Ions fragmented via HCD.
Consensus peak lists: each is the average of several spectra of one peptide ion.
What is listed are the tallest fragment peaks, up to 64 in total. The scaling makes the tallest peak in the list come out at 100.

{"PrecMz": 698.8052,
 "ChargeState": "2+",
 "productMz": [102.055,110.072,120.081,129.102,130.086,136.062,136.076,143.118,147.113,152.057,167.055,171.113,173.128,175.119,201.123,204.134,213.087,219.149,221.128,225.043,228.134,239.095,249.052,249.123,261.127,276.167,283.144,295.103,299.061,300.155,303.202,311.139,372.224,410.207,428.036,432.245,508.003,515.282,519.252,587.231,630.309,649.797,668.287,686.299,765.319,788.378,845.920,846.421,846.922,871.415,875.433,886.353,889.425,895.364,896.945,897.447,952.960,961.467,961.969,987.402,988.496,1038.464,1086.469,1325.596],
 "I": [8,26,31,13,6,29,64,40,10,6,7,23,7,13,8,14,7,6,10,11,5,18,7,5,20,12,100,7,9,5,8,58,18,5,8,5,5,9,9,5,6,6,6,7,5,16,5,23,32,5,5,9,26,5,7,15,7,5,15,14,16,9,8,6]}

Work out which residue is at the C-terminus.
It is lysine (K).

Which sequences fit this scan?
YFVTGTDT(ph)EVGK
Confidence in the match: strong
Next best: YFVTGT(ph)DTEVGK, very weak
The fragments leave the site open.

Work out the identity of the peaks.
[(102.06, "imm(E)"), (120.08, "imm(F)"), (129.10, "y1-18"), (130.09, "y1-17"), (136.08, "imm(Y)"), (147.11, "y1"), (173.13, "int. VT-28"), (201.12, "int. VT"), (204.13, "y2"), (283.14, "a2"), (303.20, "y3"), (311.14, "b2"), (410.21, "b3"), (432.25, "y4"), (515.28, "y5-98"), (630.31, "y6-98"), (788.38, "y8-98"), (886.35, "y8"), (889.43, "y9-98"), (987.40, "y9"), (988.50, "y10-98"), (1086.47, "y10")]

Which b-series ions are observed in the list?
b2 and b3.

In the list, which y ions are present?
y1, y2, y3, y4, y8, y9 and y10.

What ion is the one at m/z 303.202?
The m/z 303.202 peak is y3, meaning the last 3 residues (VGK), charge 1+.